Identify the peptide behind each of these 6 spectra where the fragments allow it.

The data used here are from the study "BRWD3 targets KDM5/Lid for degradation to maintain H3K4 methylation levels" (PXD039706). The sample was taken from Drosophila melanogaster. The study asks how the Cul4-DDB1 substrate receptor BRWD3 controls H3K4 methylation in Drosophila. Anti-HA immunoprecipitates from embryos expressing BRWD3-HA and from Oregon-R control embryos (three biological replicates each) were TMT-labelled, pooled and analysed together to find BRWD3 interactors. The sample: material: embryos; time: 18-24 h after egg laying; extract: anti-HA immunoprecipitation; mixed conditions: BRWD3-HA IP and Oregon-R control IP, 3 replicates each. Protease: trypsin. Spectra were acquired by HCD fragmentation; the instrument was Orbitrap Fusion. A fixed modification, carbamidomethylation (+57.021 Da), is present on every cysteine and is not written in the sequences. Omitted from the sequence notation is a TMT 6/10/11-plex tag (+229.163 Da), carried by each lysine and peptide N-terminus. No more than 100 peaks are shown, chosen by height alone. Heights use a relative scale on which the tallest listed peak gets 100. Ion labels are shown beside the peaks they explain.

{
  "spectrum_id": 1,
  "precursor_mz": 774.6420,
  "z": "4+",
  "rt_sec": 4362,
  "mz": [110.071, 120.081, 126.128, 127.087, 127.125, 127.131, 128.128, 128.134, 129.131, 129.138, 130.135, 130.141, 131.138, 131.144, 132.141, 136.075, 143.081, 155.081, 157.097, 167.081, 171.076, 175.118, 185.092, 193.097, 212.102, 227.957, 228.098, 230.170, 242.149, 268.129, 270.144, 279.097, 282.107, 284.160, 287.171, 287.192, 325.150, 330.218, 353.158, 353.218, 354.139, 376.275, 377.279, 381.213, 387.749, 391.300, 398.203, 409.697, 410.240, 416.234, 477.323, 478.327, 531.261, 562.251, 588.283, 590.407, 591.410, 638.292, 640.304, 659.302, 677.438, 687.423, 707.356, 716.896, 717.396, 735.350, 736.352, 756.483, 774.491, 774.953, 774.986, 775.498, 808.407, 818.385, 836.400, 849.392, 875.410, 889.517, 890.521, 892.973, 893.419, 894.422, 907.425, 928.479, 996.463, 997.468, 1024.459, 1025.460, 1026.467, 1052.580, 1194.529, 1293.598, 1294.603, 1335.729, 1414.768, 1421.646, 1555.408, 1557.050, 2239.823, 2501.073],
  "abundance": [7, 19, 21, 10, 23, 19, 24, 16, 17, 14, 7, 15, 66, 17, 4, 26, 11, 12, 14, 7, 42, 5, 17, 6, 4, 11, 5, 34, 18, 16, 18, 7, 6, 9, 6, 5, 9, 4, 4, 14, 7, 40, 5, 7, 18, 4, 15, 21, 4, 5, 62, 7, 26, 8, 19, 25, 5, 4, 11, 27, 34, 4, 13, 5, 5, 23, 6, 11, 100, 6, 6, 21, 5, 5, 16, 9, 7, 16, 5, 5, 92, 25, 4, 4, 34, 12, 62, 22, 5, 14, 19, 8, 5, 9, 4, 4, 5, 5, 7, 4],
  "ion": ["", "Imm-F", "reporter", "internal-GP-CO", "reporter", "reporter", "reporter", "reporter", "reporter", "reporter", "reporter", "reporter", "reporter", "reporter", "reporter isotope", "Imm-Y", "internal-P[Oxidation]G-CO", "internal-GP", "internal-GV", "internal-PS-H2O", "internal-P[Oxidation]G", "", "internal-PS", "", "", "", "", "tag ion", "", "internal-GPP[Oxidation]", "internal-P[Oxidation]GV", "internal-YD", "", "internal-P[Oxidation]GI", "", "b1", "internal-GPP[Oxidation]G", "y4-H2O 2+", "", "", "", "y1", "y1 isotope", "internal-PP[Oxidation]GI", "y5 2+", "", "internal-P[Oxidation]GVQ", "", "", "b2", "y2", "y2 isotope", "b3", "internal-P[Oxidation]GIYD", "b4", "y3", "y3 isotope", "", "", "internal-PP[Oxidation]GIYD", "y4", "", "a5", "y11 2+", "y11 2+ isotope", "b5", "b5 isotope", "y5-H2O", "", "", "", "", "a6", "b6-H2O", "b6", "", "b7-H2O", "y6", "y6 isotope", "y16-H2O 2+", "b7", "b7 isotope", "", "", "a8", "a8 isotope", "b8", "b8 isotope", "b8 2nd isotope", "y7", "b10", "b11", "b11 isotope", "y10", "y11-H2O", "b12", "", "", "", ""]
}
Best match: GEDGFTGMP[Oxidation]GVQGGAGPP[Oxidation]GIYDPSLTK - favoured, 70%

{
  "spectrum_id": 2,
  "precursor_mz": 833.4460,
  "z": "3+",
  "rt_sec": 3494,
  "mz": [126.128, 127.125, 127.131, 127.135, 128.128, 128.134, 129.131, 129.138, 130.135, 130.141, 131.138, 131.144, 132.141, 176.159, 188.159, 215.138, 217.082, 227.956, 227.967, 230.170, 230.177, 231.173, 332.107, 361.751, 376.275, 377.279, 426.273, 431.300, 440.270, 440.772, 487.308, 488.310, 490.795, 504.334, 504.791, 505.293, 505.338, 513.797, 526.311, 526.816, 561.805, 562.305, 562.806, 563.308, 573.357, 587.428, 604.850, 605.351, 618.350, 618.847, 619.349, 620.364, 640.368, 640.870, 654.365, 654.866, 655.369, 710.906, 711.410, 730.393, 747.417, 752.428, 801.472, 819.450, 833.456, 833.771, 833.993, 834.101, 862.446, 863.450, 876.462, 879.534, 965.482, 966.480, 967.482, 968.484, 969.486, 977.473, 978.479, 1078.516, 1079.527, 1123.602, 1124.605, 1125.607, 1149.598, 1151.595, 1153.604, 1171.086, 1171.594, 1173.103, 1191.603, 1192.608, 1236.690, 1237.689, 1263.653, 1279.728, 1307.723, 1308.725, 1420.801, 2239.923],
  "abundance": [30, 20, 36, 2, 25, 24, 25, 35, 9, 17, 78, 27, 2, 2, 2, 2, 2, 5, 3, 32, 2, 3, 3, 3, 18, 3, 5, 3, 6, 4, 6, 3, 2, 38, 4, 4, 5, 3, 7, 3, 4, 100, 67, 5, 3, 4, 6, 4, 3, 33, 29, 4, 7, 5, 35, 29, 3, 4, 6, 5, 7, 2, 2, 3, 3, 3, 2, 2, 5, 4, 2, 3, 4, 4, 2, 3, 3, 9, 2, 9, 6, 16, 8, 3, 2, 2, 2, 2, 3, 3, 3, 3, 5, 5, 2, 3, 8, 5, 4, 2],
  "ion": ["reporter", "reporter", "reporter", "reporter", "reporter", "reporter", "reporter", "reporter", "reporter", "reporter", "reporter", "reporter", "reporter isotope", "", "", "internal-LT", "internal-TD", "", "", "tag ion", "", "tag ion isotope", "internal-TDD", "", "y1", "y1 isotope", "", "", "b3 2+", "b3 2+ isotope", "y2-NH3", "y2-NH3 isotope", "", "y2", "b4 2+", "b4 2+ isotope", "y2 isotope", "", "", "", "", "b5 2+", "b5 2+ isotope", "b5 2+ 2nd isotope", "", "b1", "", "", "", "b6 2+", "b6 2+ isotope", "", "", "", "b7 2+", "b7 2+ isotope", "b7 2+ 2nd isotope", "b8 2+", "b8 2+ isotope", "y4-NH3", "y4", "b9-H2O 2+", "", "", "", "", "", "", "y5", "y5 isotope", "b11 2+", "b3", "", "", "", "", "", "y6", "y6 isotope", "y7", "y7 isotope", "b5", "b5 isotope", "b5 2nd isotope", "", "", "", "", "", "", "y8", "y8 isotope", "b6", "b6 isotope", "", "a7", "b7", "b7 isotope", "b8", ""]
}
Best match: KYEEDLALTDDQN[Deamidated]QK - secure, 99%

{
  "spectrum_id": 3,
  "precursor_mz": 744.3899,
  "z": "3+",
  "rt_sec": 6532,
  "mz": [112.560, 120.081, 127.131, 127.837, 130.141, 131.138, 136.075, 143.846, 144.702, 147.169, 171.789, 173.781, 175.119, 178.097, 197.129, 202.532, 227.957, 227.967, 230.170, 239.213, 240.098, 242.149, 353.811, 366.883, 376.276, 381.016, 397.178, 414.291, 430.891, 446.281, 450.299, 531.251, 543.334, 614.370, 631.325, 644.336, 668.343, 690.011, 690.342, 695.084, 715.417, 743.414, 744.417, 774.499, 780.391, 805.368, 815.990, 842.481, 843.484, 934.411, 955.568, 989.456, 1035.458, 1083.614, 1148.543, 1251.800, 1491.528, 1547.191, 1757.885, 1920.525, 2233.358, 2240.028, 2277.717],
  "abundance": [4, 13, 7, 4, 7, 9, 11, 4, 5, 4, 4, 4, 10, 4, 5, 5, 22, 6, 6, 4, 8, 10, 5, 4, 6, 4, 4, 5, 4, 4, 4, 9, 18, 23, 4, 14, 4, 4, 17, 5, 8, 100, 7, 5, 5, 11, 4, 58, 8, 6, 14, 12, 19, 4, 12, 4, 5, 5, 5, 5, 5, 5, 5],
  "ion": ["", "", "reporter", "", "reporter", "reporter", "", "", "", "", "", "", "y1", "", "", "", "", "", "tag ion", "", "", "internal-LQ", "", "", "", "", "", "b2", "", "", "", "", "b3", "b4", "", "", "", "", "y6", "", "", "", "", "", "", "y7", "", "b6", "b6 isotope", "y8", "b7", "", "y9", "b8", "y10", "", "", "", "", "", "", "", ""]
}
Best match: ALEAEVLQLTEDLAS[Formyl]SER - uncertain, 45%; or ALEAEVLQLTEDLASS[Formyl]ER - uncertain, 45%
Same sequence; the site is what is uncertain.

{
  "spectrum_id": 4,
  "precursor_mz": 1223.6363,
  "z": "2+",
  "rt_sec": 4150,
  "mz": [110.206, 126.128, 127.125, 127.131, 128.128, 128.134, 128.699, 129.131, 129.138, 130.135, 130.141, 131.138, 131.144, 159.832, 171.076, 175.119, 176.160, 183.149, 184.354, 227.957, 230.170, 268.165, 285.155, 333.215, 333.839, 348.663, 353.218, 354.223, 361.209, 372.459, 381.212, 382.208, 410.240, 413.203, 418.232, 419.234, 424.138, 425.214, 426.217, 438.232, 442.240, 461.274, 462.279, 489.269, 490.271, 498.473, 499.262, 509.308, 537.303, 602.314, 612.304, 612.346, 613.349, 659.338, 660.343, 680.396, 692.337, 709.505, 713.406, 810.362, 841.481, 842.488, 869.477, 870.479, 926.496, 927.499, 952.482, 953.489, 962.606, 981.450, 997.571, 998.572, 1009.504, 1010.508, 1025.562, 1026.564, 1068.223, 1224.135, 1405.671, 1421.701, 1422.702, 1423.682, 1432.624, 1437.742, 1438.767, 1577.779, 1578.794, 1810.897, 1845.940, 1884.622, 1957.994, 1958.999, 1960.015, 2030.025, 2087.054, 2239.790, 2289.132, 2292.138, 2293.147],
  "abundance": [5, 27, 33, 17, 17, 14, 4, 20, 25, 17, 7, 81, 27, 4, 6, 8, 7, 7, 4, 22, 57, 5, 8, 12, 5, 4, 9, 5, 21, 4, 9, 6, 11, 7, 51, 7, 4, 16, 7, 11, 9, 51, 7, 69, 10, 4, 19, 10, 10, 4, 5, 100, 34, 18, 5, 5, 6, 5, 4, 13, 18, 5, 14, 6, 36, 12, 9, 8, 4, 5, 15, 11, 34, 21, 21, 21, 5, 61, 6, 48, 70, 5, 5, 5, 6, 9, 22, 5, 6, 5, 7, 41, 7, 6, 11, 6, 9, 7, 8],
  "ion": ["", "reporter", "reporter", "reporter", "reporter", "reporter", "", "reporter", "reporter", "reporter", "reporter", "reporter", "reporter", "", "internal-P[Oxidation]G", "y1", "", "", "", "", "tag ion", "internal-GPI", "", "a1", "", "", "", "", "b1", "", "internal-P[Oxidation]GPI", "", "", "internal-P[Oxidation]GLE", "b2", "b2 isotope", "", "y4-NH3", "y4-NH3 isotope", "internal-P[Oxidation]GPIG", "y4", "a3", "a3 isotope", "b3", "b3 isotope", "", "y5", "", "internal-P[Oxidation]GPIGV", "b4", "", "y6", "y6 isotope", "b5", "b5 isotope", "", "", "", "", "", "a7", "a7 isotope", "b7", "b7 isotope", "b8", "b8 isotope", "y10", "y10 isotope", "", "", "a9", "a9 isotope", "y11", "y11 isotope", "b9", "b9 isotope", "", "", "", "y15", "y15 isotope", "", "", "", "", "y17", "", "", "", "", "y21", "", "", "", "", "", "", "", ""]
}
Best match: MGAP[Oxidation]GPIGVP[Oxidation]GLEGPAGDIGPP[Oxidation]GR - favoured, 70%

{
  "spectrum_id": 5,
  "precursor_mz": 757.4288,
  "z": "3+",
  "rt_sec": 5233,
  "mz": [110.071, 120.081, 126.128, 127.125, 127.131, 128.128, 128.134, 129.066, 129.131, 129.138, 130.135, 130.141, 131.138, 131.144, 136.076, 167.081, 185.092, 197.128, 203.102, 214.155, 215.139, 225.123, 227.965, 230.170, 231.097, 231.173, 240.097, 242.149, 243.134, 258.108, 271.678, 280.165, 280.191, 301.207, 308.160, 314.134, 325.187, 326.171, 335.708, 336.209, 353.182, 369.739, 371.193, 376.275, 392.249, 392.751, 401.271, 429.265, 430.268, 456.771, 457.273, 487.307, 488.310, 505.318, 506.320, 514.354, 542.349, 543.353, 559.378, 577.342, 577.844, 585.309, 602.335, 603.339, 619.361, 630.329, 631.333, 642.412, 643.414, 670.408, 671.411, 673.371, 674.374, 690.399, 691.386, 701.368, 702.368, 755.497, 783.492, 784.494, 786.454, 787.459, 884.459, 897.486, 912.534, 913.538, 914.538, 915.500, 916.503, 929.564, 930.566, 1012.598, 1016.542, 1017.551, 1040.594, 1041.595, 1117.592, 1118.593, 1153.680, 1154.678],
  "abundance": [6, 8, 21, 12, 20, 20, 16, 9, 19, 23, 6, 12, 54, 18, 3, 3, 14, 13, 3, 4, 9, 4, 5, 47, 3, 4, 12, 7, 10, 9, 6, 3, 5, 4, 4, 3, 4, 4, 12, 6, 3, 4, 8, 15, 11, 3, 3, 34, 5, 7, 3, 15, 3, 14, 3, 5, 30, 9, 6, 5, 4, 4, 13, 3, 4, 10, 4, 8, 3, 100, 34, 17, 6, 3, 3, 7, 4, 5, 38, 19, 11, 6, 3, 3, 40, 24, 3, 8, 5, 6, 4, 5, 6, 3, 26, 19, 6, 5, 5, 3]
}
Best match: unassigned

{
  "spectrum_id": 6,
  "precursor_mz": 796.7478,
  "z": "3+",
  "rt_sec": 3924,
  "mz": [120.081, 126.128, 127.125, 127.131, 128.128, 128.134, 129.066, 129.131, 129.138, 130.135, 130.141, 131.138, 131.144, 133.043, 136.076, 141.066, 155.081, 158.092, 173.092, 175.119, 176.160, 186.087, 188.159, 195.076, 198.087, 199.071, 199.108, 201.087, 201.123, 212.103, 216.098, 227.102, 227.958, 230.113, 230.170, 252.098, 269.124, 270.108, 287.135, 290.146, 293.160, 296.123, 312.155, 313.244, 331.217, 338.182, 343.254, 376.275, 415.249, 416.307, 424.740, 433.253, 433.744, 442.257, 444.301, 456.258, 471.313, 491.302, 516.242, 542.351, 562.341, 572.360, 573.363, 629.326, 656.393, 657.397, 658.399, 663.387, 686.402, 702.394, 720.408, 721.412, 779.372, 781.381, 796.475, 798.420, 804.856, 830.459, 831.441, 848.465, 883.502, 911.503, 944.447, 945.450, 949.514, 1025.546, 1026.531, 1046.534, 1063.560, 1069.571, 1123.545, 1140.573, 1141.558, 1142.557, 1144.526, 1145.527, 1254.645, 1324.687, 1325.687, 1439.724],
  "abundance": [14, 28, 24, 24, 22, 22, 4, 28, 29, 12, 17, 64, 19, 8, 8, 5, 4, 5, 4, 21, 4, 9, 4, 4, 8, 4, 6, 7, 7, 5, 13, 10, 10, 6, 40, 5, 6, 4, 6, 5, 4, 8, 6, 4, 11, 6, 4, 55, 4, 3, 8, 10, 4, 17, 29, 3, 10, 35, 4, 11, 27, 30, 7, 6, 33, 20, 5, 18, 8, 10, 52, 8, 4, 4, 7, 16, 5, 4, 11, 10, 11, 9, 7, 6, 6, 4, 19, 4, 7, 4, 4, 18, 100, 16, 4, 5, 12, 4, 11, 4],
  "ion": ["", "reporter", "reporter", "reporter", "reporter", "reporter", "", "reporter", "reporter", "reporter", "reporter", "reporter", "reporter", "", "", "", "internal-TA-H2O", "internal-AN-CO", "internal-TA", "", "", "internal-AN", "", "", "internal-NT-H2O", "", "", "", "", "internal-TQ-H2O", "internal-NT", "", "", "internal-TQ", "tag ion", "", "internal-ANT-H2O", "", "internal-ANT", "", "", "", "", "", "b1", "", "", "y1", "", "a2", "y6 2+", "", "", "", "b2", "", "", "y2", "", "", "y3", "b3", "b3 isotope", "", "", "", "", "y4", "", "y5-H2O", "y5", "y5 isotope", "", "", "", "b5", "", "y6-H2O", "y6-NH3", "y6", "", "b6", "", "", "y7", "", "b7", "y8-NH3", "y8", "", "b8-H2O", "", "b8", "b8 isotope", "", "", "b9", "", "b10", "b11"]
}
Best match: TLQN[Ammonia-loss]ELDDLANTQGTADK - uncertain, 45%